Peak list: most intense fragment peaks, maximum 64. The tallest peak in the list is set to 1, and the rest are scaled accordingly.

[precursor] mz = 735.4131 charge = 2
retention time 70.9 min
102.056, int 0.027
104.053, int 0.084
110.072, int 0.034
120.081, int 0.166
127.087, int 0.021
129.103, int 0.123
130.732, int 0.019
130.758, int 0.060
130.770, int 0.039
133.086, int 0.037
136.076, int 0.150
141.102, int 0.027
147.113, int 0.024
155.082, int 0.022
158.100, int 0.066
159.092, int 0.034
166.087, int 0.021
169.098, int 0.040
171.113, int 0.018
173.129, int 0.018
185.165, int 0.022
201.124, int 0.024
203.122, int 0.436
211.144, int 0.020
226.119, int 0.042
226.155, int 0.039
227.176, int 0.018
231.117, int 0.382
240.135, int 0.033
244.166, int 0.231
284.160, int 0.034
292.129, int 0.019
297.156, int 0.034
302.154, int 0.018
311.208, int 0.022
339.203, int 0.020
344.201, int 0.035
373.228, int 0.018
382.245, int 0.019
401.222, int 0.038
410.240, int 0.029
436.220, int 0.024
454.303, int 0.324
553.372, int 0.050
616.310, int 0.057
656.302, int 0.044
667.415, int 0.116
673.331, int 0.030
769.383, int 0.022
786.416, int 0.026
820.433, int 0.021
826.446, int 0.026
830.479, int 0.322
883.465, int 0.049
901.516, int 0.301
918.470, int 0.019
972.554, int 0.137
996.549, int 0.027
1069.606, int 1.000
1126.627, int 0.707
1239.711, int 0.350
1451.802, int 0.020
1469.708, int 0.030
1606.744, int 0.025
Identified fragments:
104.053,imm. M
127.087,internal GP-CO
129.103,y1-H2O
136.076,imm. Y
141.102,internal PA-CO
147.113,y1
155.082,internal GP
169.098,internal PA
171.113,internal LG
203.122,a2
211.144,internal PL
226.119,internal GPA
226.155,y2-H2O
231.117,b2
240.135,internal PAA
244.166,y2
297.156,internal GPAA
339.203,internal LGPA
344.201,b3
373.228,a4
401.222,b4
454.303,y4
553.372,y5
616.310,internal PAAYNV
667.415,y6
830.479,y7
901.516,y8
972.554,y9
1069.606,y10
1126.627,y11
1239.711,y12
First choice: MVLGPAAYNVPLPK, confident
Elemental formula: C69H112N16O17S; Precursor mass error: +0.3 ppm; Bond coverage: 11 of 13; Source protein: MICOS complex subunit MIC60 (IMMT, Q16891); Organism: Homo sapiens; Stretches of unproven order: M1-V2, P11-L12

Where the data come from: The sample was obtained from Homo sapiens. Sample conditions: strain: Fibro-iPSC; material: cells; treatment: untreated; extract: MHC class I immunoprecipitation (W6/32). The analysis was done without digesting the sample with a protease. Measured on Q Exactive HF.